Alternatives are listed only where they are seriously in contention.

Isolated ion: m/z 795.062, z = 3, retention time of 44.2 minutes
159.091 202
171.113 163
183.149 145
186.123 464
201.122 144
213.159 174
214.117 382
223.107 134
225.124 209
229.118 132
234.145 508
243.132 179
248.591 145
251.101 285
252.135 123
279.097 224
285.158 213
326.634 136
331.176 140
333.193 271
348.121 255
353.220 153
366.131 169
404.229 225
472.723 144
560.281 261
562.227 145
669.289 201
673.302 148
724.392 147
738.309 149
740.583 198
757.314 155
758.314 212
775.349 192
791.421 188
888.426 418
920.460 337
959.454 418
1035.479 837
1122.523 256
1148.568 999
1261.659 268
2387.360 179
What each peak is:
234.145: y2+
791.421: y7+
920.460: y8+
1035.479: y9+
1148.568: y10+
1261.659: y11+
214.117: b2+
285.158: b3+
775.349: b9+
888.426: b10+
959.454: b11+
1122.523: b12+
758.314: b9-NH3+
186.123: a2+
171.113: int. VA
201.122: int. IS
229.118: int. LD
Putative peptide: NVAAGM[+15.9949]TGGLAYILDEDDTLISK (confidence 99%)
Mods: oxidation on M6
Elemental formula: C102H167N25O38S
Monoisotopic mass: 2382.1625 Da
Matched intensity: 56%
Cleavages seen: 11 of 22
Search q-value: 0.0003
Residues whose order the peaks leave open: N1-V2, A4-G9, D17-I21, S22-K23

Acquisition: The sample was taken from Nicotiana benthamiana. Sample conditions: material: leaf; treatment: biotin labelling; time: 30 min; extract: streptavidin enrichment of biotinylated proteins. The proteins underwent trypsin digestion. Fragmentation was carried out by HCD, with Q Exactive as the instrument.